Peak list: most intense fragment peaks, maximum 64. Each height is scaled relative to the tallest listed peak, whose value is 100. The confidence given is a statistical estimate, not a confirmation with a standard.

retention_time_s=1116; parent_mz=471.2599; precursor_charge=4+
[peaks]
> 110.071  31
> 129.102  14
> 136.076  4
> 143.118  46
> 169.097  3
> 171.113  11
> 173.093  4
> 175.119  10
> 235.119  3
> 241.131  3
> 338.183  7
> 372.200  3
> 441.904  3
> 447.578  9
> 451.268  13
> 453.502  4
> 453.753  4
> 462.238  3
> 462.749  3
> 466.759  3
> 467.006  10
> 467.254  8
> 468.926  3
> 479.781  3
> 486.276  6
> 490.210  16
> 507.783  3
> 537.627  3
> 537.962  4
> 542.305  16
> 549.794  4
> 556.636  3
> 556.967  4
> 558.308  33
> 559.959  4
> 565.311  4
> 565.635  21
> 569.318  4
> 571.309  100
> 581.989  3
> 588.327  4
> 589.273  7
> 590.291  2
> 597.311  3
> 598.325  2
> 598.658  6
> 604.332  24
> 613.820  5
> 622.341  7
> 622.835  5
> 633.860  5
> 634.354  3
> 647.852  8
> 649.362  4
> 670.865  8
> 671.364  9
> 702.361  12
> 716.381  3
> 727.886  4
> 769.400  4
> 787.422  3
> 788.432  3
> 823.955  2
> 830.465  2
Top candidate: AVTRNPQTARQAHLYR (confidence 99%)
Chemical formula: C80H132N30O23
Calculated monoisotopic mass: 1881.0082 Da
Explained intensity: 71%
Cleavages seen: 13 of 15
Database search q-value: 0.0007
Protein match: Pyruvate kinase PKM (PKM, P14618)
Species: Homo sapiens
Order not fixed by the main ion series: A9-R10, Q11-A12
Annotation: {"110.071": "imm. H", "136.076": "imm. Y", "143.118": "a2", "171.113": "b2", "173.093": "internal TA", "175.119": "y1", "338.183": "y2", "372.200": "internal TRN", "447.578": "y11³⁺", "451.268": "y3", "453.502": "y15⁴⁺", "453.753": "y15⁴⁺+i", "466.759": "parent-H2O⁴⁺", "467.006": "parent-NH3⁴⁺", "467.254": "parent-NH3⁴⁺+i", "507.783": "y8²⁺", "537.627": "y13³⁺", "537.962": "y13³⁺+i", "542.305": "b5", "549.794": "y9-NH3²⁺", "558.308": "y9²⁺", "571.309": "y14³⁺", "588.327": "y4", "604.332": "y15³⁺", "613.820": "y10-NH3²⁺", "622.341": "y10²⁺", "647.852": "b12²⁺", "670.865": "y11²⁺", "671.364": "y11²⁺+i", "716.381": "b13²⁺", "727.886": "y12²⁺", "787.422": "y6"}

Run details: Species listed for the study: Escherichia coli and Homo sapiens. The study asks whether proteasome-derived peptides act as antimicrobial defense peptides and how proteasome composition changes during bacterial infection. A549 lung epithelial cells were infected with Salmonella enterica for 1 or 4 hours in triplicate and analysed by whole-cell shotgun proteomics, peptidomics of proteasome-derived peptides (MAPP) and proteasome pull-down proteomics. Recorded for this sample: strain: A549; material: cells. Undigested sample; no protease applied. Instrument and fragmentation method: Orbitrap Exploris 480, HCD.